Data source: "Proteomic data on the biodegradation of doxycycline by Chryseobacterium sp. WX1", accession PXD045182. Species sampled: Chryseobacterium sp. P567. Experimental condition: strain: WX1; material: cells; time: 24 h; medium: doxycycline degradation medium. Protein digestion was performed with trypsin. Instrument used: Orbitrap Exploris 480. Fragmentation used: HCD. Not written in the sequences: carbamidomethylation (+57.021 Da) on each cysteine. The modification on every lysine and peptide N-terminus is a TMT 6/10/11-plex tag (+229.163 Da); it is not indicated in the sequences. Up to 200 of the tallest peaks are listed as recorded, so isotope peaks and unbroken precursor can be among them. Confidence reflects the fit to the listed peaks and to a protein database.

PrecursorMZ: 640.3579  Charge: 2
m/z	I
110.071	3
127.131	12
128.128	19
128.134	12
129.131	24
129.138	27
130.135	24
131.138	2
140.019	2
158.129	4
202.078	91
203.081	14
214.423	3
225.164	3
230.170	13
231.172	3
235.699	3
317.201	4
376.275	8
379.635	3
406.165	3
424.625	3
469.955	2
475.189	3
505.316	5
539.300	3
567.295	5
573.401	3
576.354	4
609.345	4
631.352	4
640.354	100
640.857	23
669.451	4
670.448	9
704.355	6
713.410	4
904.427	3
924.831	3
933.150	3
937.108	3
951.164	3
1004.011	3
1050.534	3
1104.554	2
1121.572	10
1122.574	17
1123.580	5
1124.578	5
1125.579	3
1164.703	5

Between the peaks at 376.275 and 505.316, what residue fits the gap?
Measured gap 129.041 versus residue mass 129.043: a match to glutamate (E).

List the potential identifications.
SSYHAEK
Assignment confidence: 98%

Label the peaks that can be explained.
376.275 y1; 505.316 y2; 576.354 y3; 713.410 y4; 317.201 b1; 567.295 b3; 704.355 b4; 904.427 b6; 539.300 a3; 631.352 precursor-H2O^2+; 640.354 precursor^2+; 110.071 imm. H; 230.170 tag ion; 127.131 reporter ion; 128.128 reporter ion; 128.134 reporter ion; 129.131 reporter ion; 129.138 reporter ion; 130.135 reporter ion; 131.138 reporter ion; 231.172 tag ion isotope; 640.857 precursor^2+ isotope

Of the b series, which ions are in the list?
b1, b3, b4 and b6.